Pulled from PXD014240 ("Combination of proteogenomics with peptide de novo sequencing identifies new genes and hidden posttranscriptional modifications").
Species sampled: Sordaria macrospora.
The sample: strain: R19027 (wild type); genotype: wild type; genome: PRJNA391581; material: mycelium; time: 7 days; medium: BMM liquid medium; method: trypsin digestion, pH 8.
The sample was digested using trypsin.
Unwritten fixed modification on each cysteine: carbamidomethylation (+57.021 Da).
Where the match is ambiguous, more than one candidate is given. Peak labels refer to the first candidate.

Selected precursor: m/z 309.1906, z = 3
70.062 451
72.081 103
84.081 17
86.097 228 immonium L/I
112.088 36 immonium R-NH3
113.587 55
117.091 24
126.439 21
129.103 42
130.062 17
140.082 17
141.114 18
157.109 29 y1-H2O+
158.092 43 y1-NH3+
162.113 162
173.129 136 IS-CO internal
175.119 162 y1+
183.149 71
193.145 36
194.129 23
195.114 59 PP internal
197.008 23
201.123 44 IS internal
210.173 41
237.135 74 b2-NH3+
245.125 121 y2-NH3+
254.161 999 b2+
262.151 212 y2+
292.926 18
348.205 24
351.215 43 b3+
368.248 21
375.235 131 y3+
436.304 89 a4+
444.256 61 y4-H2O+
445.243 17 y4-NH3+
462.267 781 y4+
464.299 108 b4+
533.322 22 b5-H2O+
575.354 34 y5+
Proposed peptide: RPPISLSR, 99%
Modifications: none
Molecular formula: C40H72N14O11
Calculated mass: 924.5505 Da
Precursor error: -0.6 ppm
Matched intensity: 74%
Bonds covered: 6 of 7
Protein match: Large ribosomal subunit protein uL15/eL18 domain-containing protein (SMACR_06165, A0A8S8ZWQ9)
Position in protein: 6-13
Protein's organism: Sordaria macrospora